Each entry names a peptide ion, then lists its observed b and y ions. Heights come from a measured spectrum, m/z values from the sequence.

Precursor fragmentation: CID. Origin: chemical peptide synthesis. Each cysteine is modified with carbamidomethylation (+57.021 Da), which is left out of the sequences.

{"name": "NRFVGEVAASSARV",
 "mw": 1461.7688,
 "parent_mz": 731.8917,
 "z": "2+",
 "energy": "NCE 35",
 "mz_values": [271.151, 274.187, 331.185, 345.224, 418.220, 432.257, 437.233, 445.241, 472.751, 516.267, 517.288, 519.289, 523.285, 574.310, 590.326, 595.302, 661.363, 673.352, 703.352, 760.431, 802.421, 873.458, 889.474, 944.495, 946.495, 1031.527, 1045.564, 1118.559, 1189.596, 1192.632],
 "intensity_values": [11, 1, 1, 2, 4, 3, 4, 1, 5, 2, 8, 9, 1, 5, 11, 1, 27, 100, 40, 43, 16, 17, 7, 21, 51, 10, 27, 5, 10, 42],
 "annotation": ["b2", "y2", "y7++", "y3", "b3", "y4", "b8++", "y9++", "b9++", "b10++", "b4", "y5", "y11++", "b5", "y6", "b12++", "y7", "b13++", "b6", "y8", "b7", "b8", "y9", "b9", "y10", "b10", "y11", "b11", "b12", "y12"]}

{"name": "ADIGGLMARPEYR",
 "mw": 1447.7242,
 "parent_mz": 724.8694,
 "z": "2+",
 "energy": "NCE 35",
 "mz_values": [300.155, 338.182, 357.177, 396.212, 414.198, 443.234, 461.732, 467.225, 518.274, 527.282, 546.785, 556.282, 564.278, 575.295, 631.837, 637.814, 658.323, 689.351, 720.379, 729.360, 791.416, 885.461, 922.456, 982.514, 1035.540, 1092.562, 1111.556, 1149.583, 1262.667, 1274.620],
 "intensity_values": [1, 17, 1, 1, 1, 1, 1, 1, 1, 1, 1, 1, 5, 1, 100, 1, 1, 1, 1, 1, 1, 3, 1, 1, 1, 1, 16, 1, 1, 2],
 "annotation": ["b3", "y2", "b4", "y6++", "b5", "b9++", "y7++", "y3", "y8++", "b6", "y9++", "b11++", "y4", "y10++", "y11++", "b12++", "b7", "y12++", "y5", "b8", "y6", "b9", "y7", "b10", "y8", "y9", "b11", "y10", "y11", "b12"]}

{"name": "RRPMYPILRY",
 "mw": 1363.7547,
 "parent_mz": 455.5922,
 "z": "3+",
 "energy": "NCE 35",
 "mz_values": [157.108, 182.081, 205.635, 226.137, 271.155, 313.210, 331.205, 352.687, 401.213, 410.262, 412.737, 451.266, 457.755, 478.257, 514.297, 541.303, 564.350, 604.834, 661.403, 704.366, 801.419, 824.466, 914.503, 955.507, 1052.560],
 "intensity_values": [1, 2, 1, 1, 1, 1, 4, 2, 100, 1, 1, 1, 1, 1, 6, 1, 2, 1, 9, 1, 1, 1, 1, 1, 1],
 "annotation": ["b2++", "y1", "b3++", "y3++", "b4++", "b2", "y5++", "b5++", "b6++", "b3", "y6++", "y3", "b7++", "y7++", "b8++", "b4", "y4", "y9++", "y5", "b5", "b6", "y6", "b7", "y7", "y8"]}

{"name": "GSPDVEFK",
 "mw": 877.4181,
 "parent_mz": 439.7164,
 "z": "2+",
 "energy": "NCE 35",
 "mz_values": [145.061, 147.113, 242.114, 294.181, 319.163, 357.140, 367.690, 411.206, 423.224, 456.209, 522.292, 585.251, 637.319, 732.320, 734.372],
 "intensity_values": [2, 1, 1, 1, 1, 1, 100, 1, 1, 1, 1, 1, 1, 1, 15],
 "annotation": ["b2", "y1", "b3", "y2", "y5++", "b4", "y6++", "y7++", "y3", "b5", "y4", "b6", "y5", "b7", "y6"]}

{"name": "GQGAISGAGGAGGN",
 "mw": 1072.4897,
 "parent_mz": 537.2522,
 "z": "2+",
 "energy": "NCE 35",
 "mz_values": [186.087, 190.082, 243.109, 247.104, 314.146, 318.141, 375.162, 427.230, 432.184, 503.221, 514.262, 560.242, 571.283, 642.321, 647.274, 699.342, 756.363, 760.358, 827.401, 831.396, 884.422, 888.417, 941.444],
 "intensity_values": [1, 1, 2, 5, 13, 1, 4, 72, 21, 5, 19, 15, 2, 21, 100, 6, 3, 23, 13, 1, 3, 1, 6],
 "annotation": ["b2", "y2", "b3", "y3", "b4", "y4", "y5", "b5", "y6", "y7", "b6", "y8", "b7", "b8", "y9", "b9", "b10", "y10", "b11", "y11", "b12", "y12", "b13"]}

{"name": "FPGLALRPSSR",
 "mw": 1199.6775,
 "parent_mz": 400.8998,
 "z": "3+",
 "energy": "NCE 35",
 "mz_values": [175.095, 175.119, 223.622, 245.128, 262.151, 302.150, 349.183, 358.214, 378.232, 393.733, 415.234, 446.236, 450.275, 470.274, 478.785, 486.271, 513.790, 527.312, 599.355, 602.337, 715.421, 755.456, 956.564],
 "intensity_values": [1, 1, 1, 7, 1, 1, 1, 3, 2, 10, 1, 2, 4, 1, 100, 1, 1, 46, 1, 1, 1, 1, 1],
 "annotation": ["y3++", "y1", "y4++", "b2", "y2", "b3", "y3", "y6++", "b7++", "y7++", "b4", "y4", "y8++", "b9++", "y9++", "b5", "b10++", "y10++", "b6", "y5", "y6", "b7", "y9"]}

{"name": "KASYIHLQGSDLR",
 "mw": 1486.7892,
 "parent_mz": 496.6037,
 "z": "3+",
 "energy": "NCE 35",
 "mz_values": [175.119, 200.139, 245.635, 274.145, 282.163, 288.203, 338.175, 350.692, 394.717, 403.230, 407.235, 450.235, 463.246, 471.264, 499.775, 519.788, 543.291, 547.283, 563.319, 600.804, 601.320, 644.836, 657.346, 675.342, 680.354, 700.378, 788.426, 813.462, 925.485, 941.520, 1038.569],
 "intensity_values": [3, 1, 1, 1, 1, 96, 1, 6, 3, 1, 5, 1, 8, 11, 1, 2, 1, 11, 3, 96, 100, 13, 3, 8, 57, 8, 4, 4, 1, 1, 1],
 "annotation": ["y1", "b2", "y4++", "y5++", "b5++", "y2", "y6++", "b6++", "y7++", "y3", "b7++", "b4", "y8++", "b8++", "b9++", "y9++", "b10++", "y5", "b5", "b11++", "y10++", "y11++", "b12++", "y6", "y12++", "b6", "y7", "b7", "y8", "b8", "y9"]}

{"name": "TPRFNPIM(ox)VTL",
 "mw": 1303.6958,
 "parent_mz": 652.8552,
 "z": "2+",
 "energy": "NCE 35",
 "mz_values": [233.150, 332.218, 355.209, 413.732, 479.253, 487.250, 502.277, 536.784, 587.308, 592.337, 602.331, 616.320, 689.390, 713.373, 803.433, 826.457, 950.502, 973.492, 1072.561, 1106.603, 1173.609],
 "intensity_values": [9, 4, 2, 1, 7, 18, 1, 54, 100, 1, 2, 17, 14, 1, 1, 14, 1, 16, 21, 1, 1],
 "annotation": ["y2", "y3", "b3", "b7++", "y4", "b8++", "b4", "b9++", "b10++", "y5", "y10++", "b5", "y6", "b6", "y7", "b7", "y8", "b8", "b9", "y9", "b10"]}

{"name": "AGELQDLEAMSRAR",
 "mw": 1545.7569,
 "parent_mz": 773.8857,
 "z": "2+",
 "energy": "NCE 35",
 "mz_values": [246.156, 258.108, 371.193, 402.257, 410.708, 467.250, 489.289, 499.251, 524.764, 588.793, 614.278, 620.330, 645.335, 651.311, 686.830, 691.367, 709.856, 727.362, 738.367, 820.409, 856.405, 927.442, 933.493, 1048.520, 1058.482, 1145.514, 1176.579, 1289.663, 1301.615, 1372.653, 1418.706],
 "intensity_values": [3, 6, 8, 2, 2, 100, 4, 4, 12, 5, 14, 5, 78, 2, 1, 36, 10, 4, 5, 7, 7, 3, 48, 6, 2, 1, 2, 1, 7, 10, 1],
 "annotation": ["y2", "b3", "b4", "y3", "y7++", "y8++", "y4", "b5", "y9++", "y10++", "b6", "y5", "y11++", "b12++", "b13++", "y6", "y12++", "b7", "y13++", "y7", "b8", "b9", "y8", "y9", "b10", "b11", "y10", "y11", "b12", "b13", "y12"]}

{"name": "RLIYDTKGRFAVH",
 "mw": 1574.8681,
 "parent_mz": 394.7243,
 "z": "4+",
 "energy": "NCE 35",
 "mz_values": [156.077, 210.455, 237.129, 255.145, 270.192, 272.161, 305.843, 315.180, 316.515, 326.182, 331.187, 343.690, 381.711, 383.277, 398.540, 407.738, 436.235, 441.251, 458.262, 473.251, 474.269, 474.273, 515.775, 546.340, 597.307, 653.849, 661.367, 661.372, 686.373, 710.391, 710.907, 762.414, 814.468, 915.516, 1193.606],
 "intensity_values": [4, 1, 1, 1, 2, 1, 100, 1, 1, 1, 1, 11, 1, 10, 1, 5, 1, 1, 3, 1, 3, 3, 3, 1, 3, 1, 26, 26, 1, 1, 1, 1, 1, 1, 1],
 "annotation": ["y1", "y5+++", "y4++", "y2", "b2", "y7+++", "y8+++", "y5++", "b8+++", "y3", "b5++", "y6++", "b6++", "b3", "y10+++", "y7++", "y11+++", "b11+++", "y8++", "y4", "b8++", "b12+++", "y9++", "b4", "y10++", "y11++", "b5", "b11++", "y6", "y12++", "b12++", "b6", "y7", "y8", "y10"]}

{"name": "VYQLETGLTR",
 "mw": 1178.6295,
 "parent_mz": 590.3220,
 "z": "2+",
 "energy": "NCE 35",
 "mz_values": [175.119, 263.139, 274.164, 276.167, 338.685, 389.251, 391.198, 395.227, 446.272, 459.256, 504.282, 540.788, 547.320, 633.324, 676.362, 734.372, 789.446, 791.393, 904.477, 917.505, 1005.525, 1080.568],
 "intensity_values": [2, 25, 1, 22, 1, 13, 56, 1, 55, 60, 30, 26, 73, 35, 80, 26, 100, 9, 16, 66, 7, 2],
 "annotation": ["y1", "b2", "y5++", "y2", "y6++", "y3", "b3", "y7++", "y4", "y8++", "b4", "y9++", "y5", "b5", "y6", "b6", "y7", "b7", "b8", "y8", "b9", "y9"]}

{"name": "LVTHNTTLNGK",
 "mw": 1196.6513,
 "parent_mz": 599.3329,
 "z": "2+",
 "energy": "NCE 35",
 "mz_values": [204.134, 213.160, 283.158, 314.207, 317.182, 318.177, 374.203, 384.206, 431.261, 440.748, 442.733, 451.266, 493.257, 497.769, 526.280, 532.309, 542.791, 565.309, 633.357, 666.357, 747.400, 767.405, 880.489, 884.458, 985.506, 994.532, 1051.553, 1084.575],
 "intensity_values": [3, 3, 2, 2, 1, 5, 1, 1, 4, 1, 24, 5, 100, 1, 1, 5, 12, 6, 10, 3, 34, 3, 7, 12, 22, 7, 3, 1],
 "annotation": ["y2", "b2", "b5++", "b3", "y6++", "y3", "y7++", "b7++", "y4", "b8++", "y8++", "b4", "y9++", "b9++", "b10++", "y5", "y10++", "b5", "y6", "b6", "y7", "b7", "b8", "y8", "y9", "b9", "b10", "y10"]}

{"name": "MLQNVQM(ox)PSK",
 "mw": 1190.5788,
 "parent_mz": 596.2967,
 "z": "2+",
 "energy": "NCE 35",
 "mz_values": [234.145, 245.132, 303.649, 331.198, 353.184, 373.190, 410.205, 474.234, 478.233, 487.233, 530.776, 586.302, 606.292, 705.360, 714.360, 819.403, 861.396, 947.461, 958.448, 1045.480, 1060.546],
 "intensity_values": [5, 16, 1, 83, 1, 22, 1, 85, 58, 15, 25, 100, 94, 29, 17, 92, 53, 52, 2, 10, 4],
 "annotation": ["y2", "b2", "y5++", "y3", "y6++", "b3", "y7++", "y8++", "y4", "b4", "y9++", "b5", "y5", "y6", "b6", "y7", "b7", "y8", "b8", "b9", "y9"]}

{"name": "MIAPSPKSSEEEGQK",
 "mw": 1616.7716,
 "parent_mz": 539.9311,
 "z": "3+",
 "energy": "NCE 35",
 "mz_values": [231.121, 245.132, 275.171, 316.169, 332.193, 360.164, 403.680, 406.720, 413.222, 447.196, 450.236, 461.235, 500.254, 511.243, 514.758, 559.770, 590.278, 597.307, 603.286, 651.812, 672.311, 687.331, 719.321, 725.401, 736.340, 743.873, 806.353, 812.433, 893.385, 899.466, 1028.508, 1118.532, 1157.551, 1205.564],
 "intensity_values": [1, 14, 1, 7, 1, 1, 1, 1, 1, 1, 1, 2, 1, 2, 2, 2, 1, 1, 3, 41, 1, 100, 1, 1, 1, 28, 1, 1, 1, 1, 1, 1, 1, 1],
 "annotation": ["y4++", "b2", "y2", "b3", "y3", "y6++", "y7++", "b8++", "b4", "y8++", "b9++", "y4", "b5", "y9++", "b10++", "y10++", "y5", "b6", "y11++", "y12++", "b13++", "y13++", "y6", "b7", "b14++", "y14++", "y7", "b8", "y8", "b9", "b10", "y10", "b11", "y11"]}